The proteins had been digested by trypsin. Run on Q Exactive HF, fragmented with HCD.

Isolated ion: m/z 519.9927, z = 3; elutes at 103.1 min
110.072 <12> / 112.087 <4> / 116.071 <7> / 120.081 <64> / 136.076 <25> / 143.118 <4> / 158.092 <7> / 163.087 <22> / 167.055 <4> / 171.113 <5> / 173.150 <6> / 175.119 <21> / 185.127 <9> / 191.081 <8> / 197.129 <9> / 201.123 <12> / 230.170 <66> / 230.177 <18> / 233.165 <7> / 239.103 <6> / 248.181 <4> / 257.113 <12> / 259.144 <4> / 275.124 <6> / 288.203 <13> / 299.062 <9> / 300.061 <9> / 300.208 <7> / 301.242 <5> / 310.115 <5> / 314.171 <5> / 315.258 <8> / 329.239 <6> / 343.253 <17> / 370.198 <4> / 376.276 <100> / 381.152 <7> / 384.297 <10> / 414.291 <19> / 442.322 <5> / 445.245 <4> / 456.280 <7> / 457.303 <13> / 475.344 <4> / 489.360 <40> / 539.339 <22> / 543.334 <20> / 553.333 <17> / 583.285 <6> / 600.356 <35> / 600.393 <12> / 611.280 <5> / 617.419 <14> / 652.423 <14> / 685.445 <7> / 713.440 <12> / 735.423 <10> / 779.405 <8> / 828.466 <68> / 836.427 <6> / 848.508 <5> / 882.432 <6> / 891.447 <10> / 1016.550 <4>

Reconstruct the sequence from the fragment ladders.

The neutral mass is 1556.956 Da for the 3+ precursor at m/z 519.9927.

With water plus a proton (19.018) as the starting point, the y ladder from the C-terminus reads:
y1 376.276: +357.258 = K(+229.16)
y2 489.360: +113.084 = L/I
y3 617.419: +128.059 = Q
From: last y ion; to: whole peptide (MH+); difference: 940.54 = residues not identified by this step

The b ladder begins at 1.007 (a proton) and is read from the N-terminus:
b1 343.253: +342.246 = L/I with the terminal +229.16
b2 414.291: +71.038 = A
b3 543.334: +129.043 = E
b4 600.356: +57.022 = G
b5 713.440: +113.084 = L/I
b6 828.466: +115.026 = D

Joining the ladders at b 828.466 and y 617.419: 113.09 = L/I

(tmt)-LAEGLDIQLK(tmt), calculated mass 1556.954 Da, is the peptide that was matched. The steps do not tell L from I, so the letters chosen there are not shown by the ladders.

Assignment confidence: near certain, 99%
Fragment assignments: 230.170 = intact tag | 315.258 = a1+ | 343.253 = b1+ | 376.276 = y1+ | 414.291 = b2+ | 489.360 = y2+ | 543.334 = b3+ | 600.356 = b4+ | 600.393 = y3-NH3+ | 617.419 = y3+ | 685.445 = a5+ | 713.440 = b5+ | 828.466 = b6+